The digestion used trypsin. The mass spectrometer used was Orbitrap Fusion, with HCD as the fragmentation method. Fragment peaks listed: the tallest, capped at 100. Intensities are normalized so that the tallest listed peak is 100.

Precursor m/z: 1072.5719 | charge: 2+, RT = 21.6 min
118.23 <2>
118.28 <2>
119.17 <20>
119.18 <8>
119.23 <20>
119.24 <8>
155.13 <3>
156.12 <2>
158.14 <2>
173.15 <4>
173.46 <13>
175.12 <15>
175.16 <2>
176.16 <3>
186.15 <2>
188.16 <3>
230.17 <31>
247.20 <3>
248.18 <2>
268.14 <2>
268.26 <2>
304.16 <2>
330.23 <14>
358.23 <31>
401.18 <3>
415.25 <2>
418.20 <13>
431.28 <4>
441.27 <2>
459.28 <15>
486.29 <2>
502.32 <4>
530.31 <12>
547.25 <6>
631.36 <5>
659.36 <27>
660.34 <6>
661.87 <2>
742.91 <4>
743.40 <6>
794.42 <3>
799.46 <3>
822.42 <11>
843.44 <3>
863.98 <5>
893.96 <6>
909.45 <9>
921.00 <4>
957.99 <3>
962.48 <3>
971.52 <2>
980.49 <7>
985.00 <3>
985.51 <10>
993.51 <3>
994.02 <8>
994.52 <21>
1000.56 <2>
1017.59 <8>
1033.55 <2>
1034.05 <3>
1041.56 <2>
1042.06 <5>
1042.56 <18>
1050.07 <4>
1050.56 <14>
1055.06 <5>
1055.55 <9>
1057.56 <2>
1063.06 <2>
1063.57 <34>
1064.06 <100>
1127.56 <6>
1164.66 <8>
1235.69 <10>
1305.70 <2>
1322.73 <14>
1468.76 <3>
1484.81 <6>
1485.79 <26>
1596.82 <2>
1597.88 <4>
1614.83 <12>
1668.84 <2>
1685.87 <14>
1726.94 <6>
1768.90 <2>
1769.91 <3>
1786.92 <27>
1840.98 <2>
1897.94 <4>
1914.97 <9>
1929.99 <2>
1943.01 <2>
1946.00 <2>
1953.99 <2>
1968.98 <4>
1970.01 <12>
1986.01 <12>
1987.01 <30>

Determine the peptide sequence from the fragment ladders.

Precursor at m/z 1072.5719 and 2+, hence neutral mass 2143.129 Da.

y series, read from the C-terminus, beginning at water plus a proton (19.018):
y1 175.12: +156.10 = R
y2 304.16: +129.04 = E
y3 418.20: +114.04 = N
y4 547.25: +129.05 = E
y5 660.34: +113.09 = L/I
y6 1017.59: +357.25 = K(+229.16)
y7 1164.66: +147.07 = F
y8 1235.69: +71.03 = A
y9 1322.73: +87.04 = S
y10 1485.79: +163.06 = Y
y11 1614.83: +129.04 = E
y12 1685.87: +71.04 = A
y13 1786.92: +101.05 = T
MH+ - last y ion: 357.22 = Q with the terminal +229.16

Reading from the N-terminal end, the b series starts at a proton (1.007):
b1 358.23: +357.22 = Q with the terminal +229.16
b2 459.28: +101.05 = T
b3 530.31: +71.03 = A
b4 659.36: +129.05 = E
b5 822.42: +163.06 = Y
b6 909.45: +87.03 = S
b7 980.49: +71.04 = A
b8 1127.56: +147.07 = F
b9 1484.81: +357.25 = K(+229.16)
b11 1726.94: +242.13 = a mass that would fit E + L/I
b12 1840.98: +114.04 = N
What remains between the final b ion and the whole peptide (MH+, less water)? 285.15 = a mass that would fit E + R, or V + W

Peptide matched to the spectrum: [TMT6plex]-QTAEYSAFK[TMT6plex]LENER, computed mass 2143.132 Da. Telling L from I takes more than these masses.

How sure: 99%
Ions assigned:
y1	175.12
y2	304.16
y3	418.20
y4	547.25
y5	660.34
y6	1017.59
y7	1164.66
y8	1235.69
y9	1322.73
y9^2	661.87
y10	1485.79
y10^2	743.40
y11	1614.83
y12	1685.87
y12^2	843.44
y13	1786.92
y13^2	893.96
b1	358.23
b2	459.28
b3	530.31
b4	659.36
b5	822.42
b6	909.45
b7	980.49
b8	1127.56
b9	1484.81
b9^2	742.91
b10^2	799.46
b11	1726.94
b11^2	863.98
b12	1840.98
b12^2	921.00
b13^2	985.51
y3-NH3	401.18
y6-NH3	1000.56
y9-NH3	1305.70
y10-NH3	1468.76
y11-H2O	1596.82
y12-NH3	1668.84
y13-H2O	1768.90
y13-NH3	1769.91
b2-H2O	441.27
b7-H2O	962.48
a1	330.23
a2	431.28
a3	502.32
a4	631.36
a5	794.42
parent-H2O^2	1063.57
parent-NH3^2	1064.06
cleaved tag	230.17